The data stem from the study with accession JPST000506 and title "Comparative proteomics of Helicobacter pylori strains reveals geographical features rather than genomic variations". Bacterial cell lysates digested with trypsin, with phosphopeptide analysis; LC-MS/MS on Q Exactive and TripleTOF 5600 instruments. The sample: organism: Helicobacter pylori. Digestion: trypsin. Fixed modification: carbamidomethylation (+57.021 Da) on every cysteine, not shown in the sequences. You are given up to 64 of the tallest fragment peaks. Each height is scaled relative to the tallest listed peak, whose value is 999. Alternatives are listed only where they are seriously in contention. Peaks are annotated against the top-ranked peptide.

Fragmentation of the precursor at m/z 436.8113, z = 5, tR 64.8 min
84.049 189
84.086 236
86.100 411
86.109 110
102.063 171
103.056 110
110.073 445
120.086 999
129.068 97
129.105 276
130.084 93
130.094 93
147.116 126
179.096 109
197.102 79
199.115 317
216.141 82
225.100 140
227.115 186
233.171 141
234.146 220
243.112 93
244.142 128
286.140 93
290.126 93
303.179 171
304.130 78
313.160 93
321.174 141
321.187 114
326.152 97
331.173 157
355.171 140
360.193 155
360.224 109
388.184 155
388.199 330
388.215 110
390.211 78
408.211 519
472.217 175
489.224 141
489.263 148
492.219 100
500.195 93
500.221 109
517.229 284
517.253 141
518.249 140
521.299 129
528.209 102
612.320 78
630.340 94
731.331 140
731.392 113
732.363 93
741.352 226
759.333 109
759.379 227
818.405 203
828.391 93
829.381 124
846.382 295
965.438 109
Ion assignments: y1 (147.116), y2 (234.146), y3 (321.174), y4 (408.211), y5 (521.299), y18^5 (388.184), b2 (244.142), b3 (331.173), b4 (388.199), b5 (517.229), b7 (759.379), b8 (846.382), y1-NH3 (130.084), b2-NH3 (227.115), b3-H2O (313.160), b5-NH3 (500.221), b6-H2O (612.320), b7-H2O (741.352), b8-H2O (828.391), b8-NH3 (829.381), b9-H2O (965.438), a3 (303.179), a8 (818.405), imm. H (110.073)
Match: RSSGELESHTDSPEFISSSK - fairly confident, 90%
Mods: none; Elemental formula: C90H142N26O37; Calculated monoisotopic mass: 2179.0029 Da; Precursor error: +7.9 ppm; Explained intensity: 42%; Stretches of unproven order: R1-S2, L6-E7, H9-F15